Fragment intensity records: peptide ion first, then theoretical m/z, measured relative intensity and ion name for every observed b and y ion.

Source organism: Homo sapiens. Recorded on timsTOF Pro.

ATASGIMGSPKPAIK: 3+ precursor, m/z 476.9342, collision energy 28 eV
(260.1969,53) y2 | (331.2340,69) y3 | (388.1827,31) b5
(428.2867,95) y4 | (464.7679,39) y9++ | (501.2668,42) b6
(521.3099,66) y10++ | (549.8206,100) y11++ | (593.3367,97) y12++
(628.8552,61) y13++ | (632.3073,44) b7 | (653.4344,88) y6
(740.4665,34) y7 | (797.4880,31) y8 | (928.5284,34) y9

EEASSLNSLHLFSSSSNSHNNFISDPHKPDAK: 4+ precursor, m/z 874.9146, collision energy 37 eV
(330.1296,60) b3 | (396.7218,66) y7++ | (430.2296,100) y4
(504.1936,31) b5 | (792.4363,52) y7 | (810.3999,75) y14++
(853.9159,71) y15++ | (994.4952,35) y9

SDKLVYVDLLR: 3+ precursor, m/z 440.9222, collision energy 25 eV
(401.2871,100) y3 | (516.3140,47) y4 | (543.3137,63) b5
(615.3824,50) y5 | (706.3770,43) b6 | (778.4457,41) y6

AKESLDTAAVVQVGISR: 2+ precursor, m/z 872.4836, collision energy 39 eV
(416.2140,100) b4 | (745.3727,97) b7 | (758.4519,63) y7
(816.4098,74) b8 | (999.5945,79) y10 | (1544.8279,60) y15